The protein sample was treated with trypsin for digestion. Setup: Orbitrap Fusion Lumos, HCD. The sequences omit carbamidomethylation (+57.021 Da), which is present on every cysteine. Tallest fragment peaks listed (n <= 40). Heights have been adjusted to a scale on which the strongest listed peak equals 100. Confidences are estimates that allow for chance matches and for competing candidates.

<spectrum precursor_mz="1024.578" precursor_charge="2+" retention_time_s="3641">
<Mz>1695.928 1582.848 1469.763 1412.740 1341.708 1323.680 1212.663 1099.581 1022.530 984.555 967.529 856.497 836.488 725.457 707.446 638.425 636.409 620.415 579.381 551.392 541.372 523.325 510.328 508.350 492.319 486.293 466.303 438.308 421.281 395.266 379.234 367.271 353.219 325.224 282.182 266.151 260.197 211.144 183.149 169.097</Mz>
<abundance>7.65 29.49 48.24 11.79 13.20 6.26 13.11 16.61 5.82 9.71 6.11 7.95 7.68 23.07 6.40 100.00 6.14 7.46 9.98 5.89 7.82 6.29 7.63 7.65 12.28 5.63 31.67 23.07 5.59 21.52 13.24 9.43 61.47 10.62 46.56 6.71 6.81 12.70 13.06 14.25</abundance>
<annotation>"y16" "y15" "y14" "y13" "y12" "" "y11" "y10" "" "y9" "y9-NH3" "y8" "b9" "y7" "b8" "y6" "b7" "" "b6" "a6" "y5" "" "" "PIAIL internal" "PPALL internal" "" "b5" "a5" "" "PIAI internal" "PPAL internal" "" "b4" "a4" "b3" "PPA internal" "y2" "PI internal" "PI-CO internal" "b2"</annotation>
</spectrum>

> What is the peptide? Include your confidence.
- APIAILGAEIDQMSPPALLK (confidence 0.99)

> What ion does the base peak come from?
You are looking at y6 at m/z 638.425, which corresponds to the last 6 residues (PPALLK), charge 1+.

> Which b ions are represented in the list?
b2, b3, b4, b5, b6, b7, b8 and b9.